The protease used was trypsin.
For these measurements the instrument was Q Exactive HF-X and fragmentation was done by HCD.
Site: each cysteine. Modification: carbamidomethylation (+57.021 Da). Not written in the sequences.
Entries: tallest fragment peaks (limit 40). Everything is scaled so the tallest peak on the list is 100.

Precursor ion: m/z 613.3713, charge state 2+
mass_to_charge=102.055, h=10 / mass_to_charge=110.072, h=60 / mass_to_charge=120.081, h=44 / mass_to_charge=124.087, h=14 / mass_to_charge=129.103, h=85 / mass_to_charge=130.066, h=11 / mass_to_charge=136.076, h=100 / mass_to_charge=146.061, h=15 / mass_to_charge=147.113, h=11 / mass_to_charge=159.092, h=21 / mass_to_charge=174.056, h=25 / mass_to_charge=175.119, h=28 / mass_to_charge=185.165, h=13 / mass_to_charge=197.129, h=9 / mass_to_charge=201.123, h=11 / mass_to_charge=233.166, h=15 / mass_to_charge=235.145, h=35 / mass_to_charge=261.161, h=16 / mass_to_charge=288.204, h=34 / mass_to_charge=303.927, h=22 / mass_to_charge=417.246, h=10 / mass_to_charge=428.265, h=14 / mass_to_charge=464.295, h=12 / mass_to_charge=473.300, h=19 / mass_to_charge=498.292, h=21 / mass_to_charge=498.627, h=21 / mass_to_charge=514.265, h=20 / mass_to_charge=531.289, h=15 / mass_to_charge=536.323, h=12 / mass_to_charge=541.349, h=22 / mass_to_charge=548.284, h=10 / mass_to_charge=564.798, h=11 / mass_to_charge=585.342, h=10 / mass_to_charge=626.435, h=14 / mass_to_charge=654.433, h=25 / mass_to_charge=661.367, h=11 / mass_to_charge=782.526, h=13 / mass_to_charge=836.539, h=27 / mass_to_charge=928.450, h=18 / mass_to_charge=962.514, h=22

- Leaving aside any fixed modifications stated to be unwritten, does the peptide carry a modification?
  None.

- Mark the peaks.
  102.055 -> E immonium | 120.081 -> F immonium | 175.119 -> y1 | 233.166 -> a2 | 261.161 -> b2 | 428.265 -> y4 | 541.349 -> y5 | 836.539 -> y8

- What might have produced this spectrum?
  1. LFEPVVIPVGR: 99%